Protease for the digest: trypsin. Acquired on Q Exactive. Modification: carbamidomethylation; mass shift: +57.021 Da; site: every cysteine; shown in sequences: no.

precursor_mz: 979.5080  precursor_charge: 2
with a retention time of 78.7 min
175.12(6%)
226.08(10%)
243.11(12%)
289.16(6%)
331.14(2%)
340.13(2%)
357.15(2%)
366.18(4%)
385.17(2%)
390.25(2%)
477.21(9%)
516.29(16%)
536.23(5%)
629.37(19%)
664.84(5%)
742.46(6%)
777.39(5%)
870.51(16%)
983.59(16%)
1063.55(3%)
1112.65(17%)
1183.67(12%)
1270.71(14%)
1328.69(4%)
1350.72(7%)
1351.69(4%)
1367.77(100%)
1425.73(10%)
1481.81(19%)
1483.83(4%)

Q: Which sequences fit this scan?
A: FSNQNPSAEIQILNINR
Confidence in the match: secure, 99%

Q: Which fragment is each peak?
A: 175.12 -> y1+, 243.11 -> int(NQ), 289.16 -> y2+, 331.14 -> b3-H2O+, 385.17 -> int(PSAE), 477.21 -> b4+, 516.29 -> y4+, 629.37 -> y5+, 742.46 -> y6+, 870.51 -> y7+, 983.59 -> y8+, 1112.65 -> y9+, 1183.67 -> y10+, 1270.71 -> y11+, 1350.72 -> y12-NH3+, 1367.77 -> y12+, 1481.81 -> y13+

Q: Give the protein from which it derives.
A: Signal peptidase complex subunit 3A (At3g05230, Q9MA96), residues 32 to 48 (other genes whose proteins hold it: 1).

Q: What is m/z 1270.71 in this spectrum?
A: The peak at m/z 1270.71 belongs to y11+, i.e. the last 11 residues (SAEIQILNINR), charge 1+.